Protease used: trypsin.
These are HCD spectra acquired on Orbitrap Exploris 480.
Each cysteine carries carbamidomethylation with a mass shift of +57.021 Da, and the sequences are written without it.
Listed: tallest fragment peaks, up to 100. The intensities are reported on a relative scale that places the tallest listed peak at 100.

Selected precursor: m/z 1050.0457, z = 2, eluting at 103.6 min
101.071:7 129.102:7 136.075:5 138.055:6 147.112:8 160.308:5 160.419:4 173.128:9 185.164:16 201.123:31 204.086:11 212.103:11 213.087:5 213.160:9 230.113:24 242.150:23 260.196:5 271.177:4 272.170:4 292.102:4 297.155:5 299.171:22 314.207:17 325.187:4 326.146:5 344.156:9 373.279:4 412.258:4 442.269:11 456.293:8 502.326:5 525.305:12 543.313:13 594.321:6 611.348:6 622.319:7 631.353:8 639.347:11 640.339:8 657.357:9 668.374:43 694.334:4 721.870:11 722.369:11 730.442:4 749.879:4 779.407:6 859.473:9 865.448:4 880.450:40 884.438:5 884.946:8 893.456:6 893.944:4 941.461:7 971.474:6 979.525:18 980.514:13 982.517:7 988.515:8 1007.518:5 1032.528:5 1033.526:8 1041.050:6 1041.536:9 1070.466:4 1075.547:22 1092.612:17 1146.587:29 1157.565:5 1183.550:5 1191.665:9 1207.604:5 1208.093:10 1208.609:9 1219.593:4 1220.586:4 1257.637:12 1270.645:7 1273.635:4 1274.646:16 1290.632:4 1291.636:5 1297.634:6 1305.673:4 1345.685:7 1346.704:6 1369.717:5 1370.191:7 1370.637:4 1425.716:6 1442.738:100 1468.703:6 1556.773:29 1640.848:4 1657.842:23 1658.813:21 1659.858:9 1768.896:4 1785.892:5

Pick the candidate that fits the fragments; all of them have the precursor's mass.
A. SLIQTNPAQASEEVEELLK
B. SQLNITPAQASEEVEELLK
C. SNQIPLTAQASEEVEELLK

A
Matched fragment ions of the b and y series: 23 for A, 15 for B and 12 for C.

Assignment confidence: high
Identified fragments:
- y1, 147.112
- y2, 260.196
- y3, 373.279
- y4, 502.326
- y6, 730.442
- y7, 859.473
- y8, 988.515
- y9, 1075.547
- y10, 1146.587
- y11, 1274.646
- y12, 1345.685
- y13, 1442.738
- y13 2+, 721.870
- y14, 1556.773
- y15, 1657.842
- y16, 1785.892
- y16 2+, 893.456
- b2, 201.123
- b3, 314.207
- b4, 442.269
- b5, 543.313
- b6, 657.357
- b14, 1468.703
- y1-H2O, 129.102
- y11-NH3, 1257.637
- y13-NH3, 1425.716
- y16-H2O 2+, 884.438
- y16-NH3 2+, 884.946
- y17-NH3 2+, 941.461
- b5-H2O, 525.305
- b6-H2O, 639.347
- b6-NH3, 640.339
- b10-NH3, 1007.518
- a2, 173.128
- p-H2O 2+, 1041.050
- p-NH3 2+, 1041.536
- internal-NP, 212.103
- internal-QT, 230.113
- internal-IQ, 242.150
- internal-PAQ, 297.155
- internal-QTN-H2O, 326.146
- internal-QTN, 344.156
- imm. Q, 101.071
- y13 2+ iso1, 722.369